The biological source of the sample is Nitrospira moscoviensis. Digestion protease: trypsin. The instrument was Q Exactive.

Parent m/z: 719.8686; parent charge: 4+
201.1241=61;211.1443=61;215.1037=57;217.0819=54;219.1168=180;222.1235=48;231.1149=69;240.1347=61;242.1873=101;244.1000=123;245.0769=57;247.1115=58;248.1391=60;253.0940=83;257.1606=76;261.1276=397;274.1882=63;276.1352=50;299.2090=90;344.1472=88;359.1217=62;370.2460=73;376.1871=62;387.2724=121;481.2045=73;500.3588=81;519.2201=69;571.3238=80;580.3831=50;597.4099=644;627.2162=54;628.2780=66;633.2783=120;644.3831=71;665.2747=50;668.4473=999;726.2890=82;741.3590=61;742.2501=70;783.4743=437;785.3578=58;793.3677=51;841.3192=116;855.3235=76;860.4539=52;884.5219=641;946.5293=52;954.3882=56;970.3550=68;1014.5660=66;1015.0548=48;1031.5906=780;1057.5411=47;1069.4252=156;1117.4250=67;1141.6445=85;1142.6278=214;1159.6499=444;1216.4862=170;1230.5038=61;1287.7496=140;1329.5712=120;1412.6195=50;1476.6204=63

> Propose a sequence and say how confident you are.
IM(+15.99)VDENMHDIDFLKQFTDAPILVR (prob. 99%)

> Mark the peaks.
internal-PI at 211.1443, internal-VD at 215.1037, internal-TD at 217.0819, internal-M(+15.99)V-CO at 219.1168, internal-LK at 242.1873, internal-DE at 245.0769, internal-M(+15.99)V at 247.1115, internal-QF-CO at 248.1391, internal-HD at 253.0940, y2-NH3 at 257.1606, b2 at 261.1276, y2 at 274.1882, internal-QF at 276.1352, y5++ at 299.2090, internal-VDE at 344.1472, internal-DEN at 359.1217, y3-NH3 at 370.2460, internal-IDF at 376.1871, y3 at 387.2724, internal-HDID at 481.2045, y4 at 500.3588, y10-H2O++ at 571.3238, y5-NH3 at 580.3831, y5 at 597.4099, y11++ at 644.3831, b11++ at 665.2747, y6 at 668.4473, y7 at 783.4743, b7-CH4SO at 785.3578, y8 at 884.5219, y9 at 1031.5906, y10-H2O at 1141.6445, y10-NH3 at 1142.6278, y10 at 1159.6499, y11 at 1287.7496, b12-CH4SO at 1412.6195, b12 at 1476.6204

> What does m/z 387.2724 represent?
m/z 387.2724 is y3: the last 3 residues (LVR), charge 1+.

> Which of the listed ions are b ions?
b2, b11 and b12.